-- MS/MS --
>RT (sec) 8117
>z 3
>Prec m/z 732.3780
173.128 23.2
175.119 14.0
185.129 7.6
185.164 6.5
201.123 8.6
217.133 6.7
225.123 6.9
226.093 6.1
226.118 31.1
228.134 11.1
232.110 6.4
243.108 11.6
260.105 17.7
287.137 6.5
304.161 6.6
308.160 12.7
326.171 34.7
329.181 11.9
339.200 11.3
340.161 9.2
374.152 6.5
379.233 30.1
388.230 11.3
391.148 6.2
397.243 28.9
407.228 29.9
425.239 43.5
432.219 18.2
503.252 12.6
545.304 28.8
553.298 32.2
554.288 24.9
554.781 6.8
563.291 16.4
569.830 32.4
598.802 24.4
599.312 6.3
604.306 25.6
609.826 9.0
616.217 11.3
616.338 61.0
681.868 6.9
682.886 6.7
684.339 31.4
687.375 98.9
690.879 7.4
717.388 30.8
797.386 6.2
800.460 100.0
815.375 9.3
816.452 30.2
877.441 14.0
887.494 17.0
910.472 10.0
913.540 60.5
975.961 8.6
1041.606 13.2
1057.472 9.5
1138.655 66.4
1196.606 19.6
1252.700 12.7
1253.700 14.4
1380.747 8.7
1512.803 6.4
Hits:
1. [-17.0265]-QLTVQMMQNPQILAALQER - high
Formula: C94H159N27O29S2 | Explained intensity: 74% | Bonds covered: 17 of 18 | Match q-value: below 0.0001 | Residues the ladder does not order: Q1-L2
Labelled peaks:
- 173.13: internal-TV-CO
- 175.12: y1
- 185.13: internal-LA
- 201.12: internal-TV
- 225.12: b2
- 226.12: internal-PQ
- 228.13: internal-VQ
- 232.11: internal-QM-CO
- 243.11: internal-QN
- 260.11: internal-QM
- 287.14: y2-NH3
- 304.16: y2
- 308.16: b3-H2O
- 326.17: b3
- 329.18: internal-TVQ
- 339.20: internal-PQI
- 340.16: internal-QNP
- 391.15: internal-QMM
- 397.24: a4
- 407.23: b4-H2O
- 425.24: b4
- 432.22: y3
- 545.30: y4
- 553.30: b5
- 569.83: y10++
- 599.31: y5-NH3
- 616.34: y5
- 681.87: y12-H2O++
- 684.34: b6
- 687.38: y6
- 690.88: y12++
- 800.46: y7
- 815.38: b7
- 877.44: y15-NH3++
- 913.54: y8
- 1041.61: y9
- 1057.47: b9
- 1138.66: y10
- 1252.70: y11
- 1253.70: y11 iso1
- 1380.75: y12
Apparently also in the isolation window: AAELFHQLSQALAVLTDAAAR, 3+, precursor 732.73. Ions: y4 388.23, y5 503.25, y6 604.31, y7 717.39, y8 816.45, y9 887.49, b8 910.47, b11 1196.61

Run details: This sample is of Cricetulus griseus origin. The sample: strain: CHO-K1 (monoclonal antibody producing); material: cells; medium: SFM-II; treatment: 37 °C (no shift). Peptides were produced with trypsin as the protease. Instrument: Orbitrap Eclipse (fragmentation by HCD).